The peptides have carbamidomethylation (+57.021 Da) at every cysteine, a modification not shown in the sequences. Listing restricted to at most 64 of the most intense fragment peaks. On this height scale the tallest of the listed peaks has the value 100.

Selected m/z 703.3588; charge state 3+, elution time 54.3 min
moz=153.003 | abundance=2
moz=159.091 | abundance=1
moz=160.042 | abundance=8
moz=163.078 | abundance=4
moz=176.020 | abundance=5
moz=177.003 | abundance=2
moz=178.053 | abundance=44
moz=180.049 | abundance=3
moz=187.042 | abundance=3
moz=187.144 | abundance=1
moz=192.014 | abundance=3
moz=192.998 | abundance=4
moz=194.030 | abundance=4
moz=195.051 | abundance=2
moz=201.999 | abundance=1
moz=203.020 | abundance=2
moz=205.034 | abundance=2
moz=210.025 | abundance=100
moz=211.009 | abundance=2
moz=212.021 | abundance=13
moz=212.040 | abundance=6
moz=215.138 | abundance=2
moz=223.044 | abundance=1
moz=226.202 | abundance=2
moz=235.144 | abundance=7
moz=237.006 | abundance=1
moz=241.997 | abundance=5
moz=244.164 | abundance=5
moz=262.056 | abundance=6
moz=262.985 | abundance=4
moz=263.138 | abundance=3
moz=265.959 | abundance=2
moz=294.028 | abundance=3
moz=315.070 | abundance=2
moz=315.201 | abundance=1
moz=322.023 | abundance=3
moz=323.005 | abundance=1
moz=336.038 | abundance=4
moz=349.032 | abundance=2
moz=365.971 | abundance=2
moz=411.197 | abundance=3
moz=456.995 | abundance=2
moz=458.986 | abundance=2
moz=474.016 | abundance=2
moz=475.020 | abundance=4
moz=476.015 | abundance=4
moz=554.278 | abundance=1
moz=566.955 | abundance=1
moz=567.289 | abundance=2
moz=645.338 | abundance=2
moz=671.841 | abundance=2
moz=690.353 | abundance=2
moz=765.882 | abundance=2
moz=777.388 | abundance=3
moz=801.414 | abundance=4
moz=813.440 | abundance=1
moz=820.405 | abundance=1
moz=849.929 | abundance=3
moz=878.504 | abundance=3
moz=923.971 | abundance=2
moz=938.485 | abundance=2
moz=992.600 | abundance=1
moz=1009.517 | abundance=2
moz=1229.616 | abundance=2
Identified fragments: 244.164 = y(2), 315.201 = y(3), 645.338 = y(7), 801.414 = y(9), 938.485 = y(10), 1009.517 = y(11), 1229.616 = y(13), 671.841 = y(14)++, 765.882 = y(16)++, 849.929 = y(18)++, 566.955 = y(18)+++, 263.138 = b(2), 235.144 = a(2), 567.289 = y(18)+++ M+1
Best hit: YVFPASTLGYAHGVAAGMAPK
Reliability: highly likely, 90%
Modifications: none; Molecular formula: C98H146N24O26S; Calculated mass: 2107.0561 Da; Measured neutral mass: 2107.055 Da; Stretches of unproven order: Y1-V2, P4-A5, S6-T7, G9-Y10, G13-V14, A15-M18, P20-K21

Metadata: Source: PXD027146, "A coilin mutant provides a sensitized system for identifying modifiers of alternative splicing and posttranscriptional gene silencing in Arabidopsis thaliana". Species sampled: Arabidopsis thaliana. Conditions of this sample: strain: Col-0; material: seedlings; time: 2 weeks old. Proteins were digested with trypsin. The peptide ions were fragmented by HCD; the mass spectrometer was Q Exactive.